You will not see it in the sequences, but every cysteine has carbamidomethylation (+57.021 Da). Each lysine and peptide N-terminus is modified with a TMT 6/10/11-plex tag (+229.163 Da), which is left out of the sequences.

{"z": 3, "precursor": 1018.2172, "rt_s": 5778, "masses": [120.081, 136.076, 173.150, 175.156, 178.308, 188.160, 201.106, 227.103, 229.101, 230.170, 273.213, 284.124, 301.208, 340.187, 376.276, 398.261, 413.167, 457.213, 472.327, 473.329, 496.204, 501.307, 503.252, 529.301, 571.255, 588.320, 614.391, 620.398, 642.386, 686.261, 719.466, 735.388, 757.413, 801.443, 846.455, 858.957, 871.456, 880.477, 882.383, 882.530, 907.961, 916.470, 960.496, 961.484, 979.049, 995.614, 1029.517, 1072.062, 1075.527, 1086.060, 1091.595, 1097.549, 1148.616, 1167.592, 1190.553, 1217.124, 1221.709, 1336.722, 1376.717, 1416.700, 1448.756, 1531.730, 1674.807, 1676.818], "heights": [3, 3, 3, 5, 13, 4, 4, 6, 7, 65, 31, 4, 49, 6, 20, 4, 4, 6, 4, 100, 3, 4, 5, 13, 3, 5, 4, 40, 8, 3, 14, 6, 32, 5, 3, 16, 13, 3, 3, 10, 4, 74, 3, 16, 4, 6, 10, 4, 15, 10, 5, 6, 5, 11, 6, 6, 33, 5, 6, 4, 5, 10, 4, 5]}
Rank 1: APMIDNPEFKDDPELYVFPK, probability 0.99
PTMs: only the fixed ones
Calculated mass: 3051.6236 Da
Precursor mass error: +2.0 ppm
Explained intensity: 85%
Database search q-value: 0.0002
Precursor neutral mass: 3051.630 Da
Residues the ladder does not order: P7-E8, F9-K10, P13-E14
What each peak is:
m/z 120.081: imm(F)
m/z 136.076: imm(Y)
m/z 201.106: internal-PM-28
m/z 227.103: internal-PE
m/z 229.101: internal-PM
m/z 230.170: tag ion
m/z 273.213: a1
m/z 301.208: b1
m/z 340.187: internal-PEL
m/z 376.276: y1
m/z 398.261: b2
m/z 457.213: internal-PMID
m/z 473.329: y2
m/z 501.307: a3
m/z 503.252: internal-PELY
m/z 529.301: b3
m/z 571.255: internal-PMIDN
m/z 588.320: internal-KDD
m/z 614.391: a4
m/z 620.398: y3
m/z 642.386: b4
m/z 719.466: y4
m/z 735.388: internal-FKDD
m/z 757.413: b5
m/z 801.443: b10^2+
m/z 846.455: internal-PEFKD
m/z 858.957: b11^2+
m/z 871.456: b6
m/z 882.530: y5
m/z 907.961: b12-17^2+
m/z 916.470: b12^2+
m/z 961.484: internal-PEFKDD
m/z 995.614: y6
m/z 1029.517: b14^2+
m/z 1086.060: b15^2+
m/z 1091.595: y14^2+
m/z 1097.549: b8
m/z 1148.616: y15^2+
m/z 1167.592: b16^2+
m/z 1217.124: b17^2+
m/z 1221.709: y8
m/z 1376.717: y19^2+

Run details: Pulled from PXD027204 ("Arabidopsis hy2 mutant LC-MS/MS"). The material is from Arabidopsis thaliana. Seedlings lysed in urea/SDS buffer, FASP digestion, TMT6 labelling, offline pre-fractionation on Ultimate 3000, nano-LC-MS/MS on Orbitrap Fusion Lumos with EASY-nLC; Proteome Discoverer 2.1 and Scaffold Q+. Sample conditions: strain: Col-4; material: seedlings; genotype: wild type; medium: half-strength Murashige and Skoog, 1% sucrose, agar; fraction: 5. Protein cleavage by trypsin. The instrument was Orbitrap Fusion Lumos, and the fragmentation method was HCD.